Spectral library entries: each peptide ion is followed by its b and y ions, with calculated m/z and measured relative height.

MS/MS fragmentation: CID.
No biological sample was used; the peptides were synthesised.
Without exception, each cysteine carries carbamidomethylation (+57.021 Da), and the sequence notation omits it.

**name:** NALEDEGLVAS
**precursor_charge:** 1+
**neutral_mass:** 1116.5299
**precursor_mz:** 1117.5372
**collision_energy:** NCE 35
(543.241,2.0) "b5";(575.304,1.0) "y6";(672.284,4.0) "b6";(690.330,2.0) "y7";(729.305,3.0) "b7"
(819.373,1.0) "y8";(842.389,33.0) "b8";(932.457,2.0) "y9";(941.457,100.0) "b9";(1012.495,83.0) "b10"
//

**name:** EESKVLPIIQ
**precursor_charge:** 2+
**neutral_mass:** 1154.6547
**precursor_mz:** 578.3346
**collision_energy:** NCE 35
(259.092,2.0) "b2";(260.160,13.0) "y2";(373.245,1.0) "y3";(448.758,1.0) "b8^2";(470.297,100.0) "y4"
(474.219,3.0) "b4";(505.300,7.0) "b9^2";(513.813,3.0) "y9^2";(583.381,3.0) "y5";(682.450,3.0) "y6"
(686.372,38.0) "b6";(810.545,1.0) "y7";(896.509,14.0) "b8";(897.577,6.0) "y8";(1009.593,25.0) "b9"
//

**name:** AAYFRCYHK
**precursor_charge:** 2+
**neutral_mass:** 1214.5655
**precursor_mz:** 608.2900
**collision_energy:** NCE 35
(284.172,5.0) "y2";(304.136,2.0) "y4^2";(306.145,4.0) "b3";(447.235,2.0) "y3";(453.213,5.0) "b4"
(455.721,3.0) "y6^2";(466.708,2.0) "b7^2";(535.237,100.0) "b8^2";(537.253,39.0) "y7^2";(572.771,13.0) "y8^2"
(763.367,9.0) "y5";(769.345,12.0) "b6";(910.435,14.0) "y6";(932.408,72.0) "b7";(1069.467,72.0) "b8"
(1073.499,5.0) "y7"
//

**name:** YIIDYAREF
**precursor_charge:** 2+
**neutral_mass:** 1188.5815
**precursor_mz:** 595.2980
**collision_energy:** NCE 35
(277.155,24.0) "b2";(295.129,1.0) "y2";(390.239,5.0) "b3";(448.237,1.0) "b7^2";(451.230,6.0) "y3"
(457.224,4.0) "y7^2";(505.266,7.0) "b4";(512.759,100.0) "b8^2";(513.766,11.0) "y8^2";(522.267,13.0) "y4"
(668.329,4.0) "b5";(685.330,10.0) "y5";(739.366,3.0) "b6";(800.357,23.0) "y6";(895.467,6.0) "b7"
(913.441,56.0) "y7";(1024.510,23.0) "b8"
//

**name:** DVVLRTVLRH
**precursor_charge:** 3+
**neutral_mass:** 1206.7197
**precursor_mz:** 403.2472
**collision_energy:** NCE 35
(215.103,16.0) "b2";(314.171,3.0) "b3";(391.243,7.0) "y6^2";(392.240,3.0) "b7^2";(425.262,9.0) "y3"
(447.785,21.0) "y7^2";(448.782,12.0) "b8^2";(497.319,100.0) "y8^2";(526.832,3.0) "b9^2"
//

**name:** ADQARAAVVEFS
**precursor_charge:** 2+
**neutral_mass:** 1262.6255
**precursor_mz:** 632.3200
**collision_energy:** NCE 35
(253.118,15.0) "y2";(382.161,13.0) "y3";(441.743,3.0) "b9^2";(475.259,2.0) "y9^2";(481.229,20.0) "y4"
(506.265,24.0) "b10^2";(542.268,3.0) "b5";(580.298,100.0) "y5";(613.305,3.0) "b6";(684.342,14.0) "b7"
(722.372,1.0) "y7";(783.411,48.0) "b8";(878.473,1.0) "y8";(882.479,63.0) "b9";(949.510,2.0) "y9"
(1011.522,37.0) "b10"
//

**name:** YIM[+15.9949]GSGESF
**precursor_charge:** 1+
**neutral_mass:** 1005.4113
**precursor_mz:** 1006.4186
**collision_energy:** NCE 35
(424.190,12.0) "b3";(481.212,6.0) "b4";(568.244,25.0) "b5";(583.236,22.0) "y6";(625.265,8.0) "b6"
(730.271,92.0) "y7";(754.308,90.0) "b7";(841.340,100.0) "b8";(843.355,7.0) "y8"
//

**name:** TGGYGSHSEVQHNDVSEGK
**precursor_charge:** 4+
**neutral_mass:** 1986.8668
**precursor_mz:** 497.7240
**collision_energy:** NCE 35
(159.076,4.0) "b2";(204.134,4.0) "y2";(216.098,1.0) "b3";(379.161,1.0) "b4";(414.183,2.0) "b12^3"
(420.209,2.0) "y4";(443.207,2.0) "y8^2";(452.197,2.0) "b13^3";(488.212,1.0) "b10^2";(489.227,19.0) "y13^3"
(490.540,2.0) "b14^3";(518.238,1.0) "y14^3";(519.277,2.0) "y5";(537.245,19.0) "y15^3";(556.770,2.0) "y10^2"
(591.599,21.0) "y16^3";(610.607,100.0) "y17^3";(621.291,1.0) "y11^2";(629.614,76.0) "y18^3";(634.304,2.0) "y6"
(664.807,5.0) "y12^2";(748.347,2.0) "y7";(784.840,3.0) "b15^2";(805.364,2.0) "y15^2";(828.356,2.0) "b16^2"
//